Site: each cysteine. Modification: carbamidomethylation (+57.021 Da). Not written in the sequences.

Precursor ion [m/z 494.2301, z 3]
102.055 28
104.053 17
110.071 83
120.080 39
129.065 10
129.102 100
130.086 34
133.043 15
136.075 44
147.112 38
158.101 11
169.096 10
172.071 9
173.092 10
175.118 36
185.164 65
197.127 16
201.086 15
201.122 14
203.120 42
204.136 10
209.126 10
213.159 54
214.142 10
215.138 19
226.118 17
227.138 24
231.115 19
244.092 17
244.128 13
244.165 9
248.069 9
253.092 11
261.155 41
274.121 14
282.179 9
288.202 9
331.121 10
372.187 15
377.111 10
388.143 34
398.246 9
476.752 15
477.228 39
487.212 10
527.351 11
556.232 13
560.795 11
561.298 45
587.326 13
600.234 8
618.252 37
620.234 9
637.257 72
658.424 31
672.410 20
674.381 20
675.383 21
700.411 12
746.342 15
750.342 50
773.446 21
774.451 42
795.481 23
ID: MVGSQDILCSENK
How sure: 0.99
Modifications: only the fixed ones | Precursor mass error: -0.9 ppm | Explained intensity: 40% | Cleavages seen: 7 of 12 | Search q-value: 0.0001
Matched peaks:
  147.112 y1
  261.155 y2
  477.228 y4
  637.257 y5
  750.342 y6
  231.115 b2
  618.252 b6
  129.102 y1-18
  130.086 y1-17
  244.128 y2-17
  372.187 y3-18
  620.234 y5-17
  203.120 a2
  331.121 SQD internal
  377.111 CSE internal
  388.143 GSQD internal
  102.055 imm E
  104.053 imm M
  133.043 imm C(cam)

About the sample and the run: The protease here was trypsin.